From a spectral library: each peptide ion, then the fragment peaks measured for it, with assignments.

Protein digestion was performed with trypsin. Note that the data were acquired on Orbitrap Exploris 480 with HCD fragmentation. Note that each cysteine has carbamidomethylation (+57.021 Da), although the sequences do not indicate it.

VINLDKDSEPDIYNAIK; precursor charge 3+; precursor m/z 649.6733
102.05  10 imm E
120.08  27
129.10  31 y1-18
130.09  9 y1-17
136.08  15 imm Y
147.11  28 y1
169.13  7
175.12  16
185.16  80 a2
187.14  10
200.14  13
201.09  8
201.12  58
207.11  8
213.09  10
213.16  27 b2
215.14  8
227.10  12
228.13  23
229.12  41
230.11  12
244.13  8
260.20  8 y2
261.16  9
327.20  8 b3
342.20  22
467.25  31 y8^2+
487.25  41
520.32  8
527.28  11
543.81  75
588.30  20
601.32  11
608.34  14 y5
631.35  9
632.30  63
633.29  100
721.42  12 y6
745.39  19
746.38  12
747.44  9
756.38  7
758.41  15
774.37  30
802.36  12
827.43  8
836.45  12 y7
844.47  25
845.43  32
859.42  9 y15-17^2+
860.54  15
867.93  31 y15^2+
933.50  36 y8
957.55  12
958.54  9
959.46  34
989.57  9
1014.49  11
1055.52  7
1070.63  10
1072.54  20
1086.62  20
1100.53  8
1264.60  10 y11
Certainty: firm, 99%

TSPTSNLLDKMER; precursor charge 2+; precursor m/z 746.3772
143.08  2
161.09  9 a2
169.10  2
171.11  4 internal PT-28
175.12  6 y1
186.12  2
189.09  7 b2
197.09  3
199.11  6 internal PT
205.06  13
212.10  3
214.12  17
244.09  8
244.16  5
258.09  4
268.13  4 b3-18
276.10  12
286.14  2 b3
304.16  3 y2
326.14  4
343.16  25
357.17  4
358.21  3
400.18  2 internal PTSN
411.23  4
428.21  3
435.20  3 y3
447.23  2
473.23  3
513.27  2 internal PTSNL
553.29  6 y9^2+
563.30  13 y4
588.26  4 b6
603.81  6 y10^2+
608.79  17
643.33  5 y11-18^2+
643.83  10 y11-17^2+
644.32  7
652.34  100 y11^2+
676.30  3
678.33  8 y5
687.33  6 y12-17^2+
695.85  10 y12^2+
715.36  3
724.37  2
728.86  2
737.37  8 prec-18^2+
741.38  3
791.41  14 y6
802.36  9
846.41  11
904.49  6 y7
959.49  4
965.42  20
1018.54  10 y8
1036.46  32
1088.55  2 y9-17
1105.57  12 y9
1119.53  3
1149.54  10
1206.62  9 y10
1216.58  24
1278.59  6
1303.67  11 y11
Certainty: firm, 99%

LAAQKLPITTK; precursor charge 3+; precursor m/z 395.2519
101.07  25 imm Q
115.09  8 internal AA-28
120.08  9
128.11  7
129.07  8
129.10  64 y1-18
130.09  19 y1-17
143.08  11 internal AA
147.11  34 y1
157.13  59 a2
159.08  7
159.11  94
171.15  9
173.13  32
183.08  9
183.15  9 internal LP-28
185.13  43 b2
187.11  20
200.10  22 internal AQ
201.12  20
211.14  8 internal LP
218.15  9
240.13  21
248.16  21 y2
271.14  8 internal AAQ
276.10  9
280.18  22 y5^2+
299.21  14
299.70  12
312.19  8 internal PIT
312.63  9
328.21  10 y6-17^2+
338.21  11
349.21  32 y3
363.73  18
379.23  12
384.22  7 b4
402.27  12
441.28  12 internal AQKL
455.79  22 y8-18^2+
456.28  20 y8-17^2+
462.29  11 y4
464.80  8 y8^2+
482.80  10
494.31  10 b5-18
500.31  30 y9^2+
512.32  20 b5
515.35  18
527.32  7 y10-17^2+
534.27  20
535.83  63 y10^2+
541.33  8 y5-18
559.34  100 y5
589.35  9
625.40  7 b6
655.42  7
662.39  7
672.43  36 y6
678.32  20
690.36  32
719.41  12
757.45  8
791.40  14
800.52  40 y7
Certainty: firm, 99%